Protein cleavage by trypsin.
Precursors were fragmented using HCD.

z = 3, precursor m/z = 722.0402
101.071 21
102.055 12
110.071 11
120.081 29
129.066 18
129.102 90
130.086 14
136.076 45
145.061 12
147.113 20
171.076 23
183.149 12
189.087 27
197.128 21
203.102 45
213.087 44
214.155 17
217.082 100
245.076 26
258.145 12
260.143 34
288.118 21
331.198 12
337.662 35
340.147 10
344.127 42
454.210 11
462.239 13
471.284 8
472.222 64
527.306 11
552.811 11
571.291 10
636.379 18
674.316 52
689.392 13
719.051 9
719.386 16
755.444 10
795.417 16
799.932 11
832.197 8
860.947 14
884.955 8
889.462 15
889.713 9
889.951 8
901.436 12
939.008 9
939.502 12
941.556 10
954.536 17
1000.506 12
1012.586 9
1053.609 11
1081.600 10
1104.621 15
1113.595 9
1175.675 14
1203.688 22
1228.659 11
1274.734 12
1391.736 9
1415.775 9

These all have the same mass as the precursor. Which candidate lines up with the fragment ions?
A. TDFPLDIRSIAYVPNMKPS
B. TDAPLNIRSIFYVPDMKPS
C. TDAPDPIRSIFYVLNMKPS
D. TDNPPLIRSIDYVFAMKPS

Answer: B
The number of matched b and y ions is 4 for A, 11 for B, 6 for C and 4 for D.

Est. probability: 99%
Labelled peaks: 203.102: y2+, 331.198: y3+, 462.239: y4+, 674.316: y6+, 337.662: y6++, 939.008: y16++, 217.082: b2+, 288.118: b3+, 1081.600: b10+, 1228.659: b11+, 1391.736: b12+, 189.087: a2+, 1053.609: a10+, 344.127: int. PDM, 472.222: int. PDMK, 120.081: imm F, 136.076: imm Y, 939.502: y16++ isotope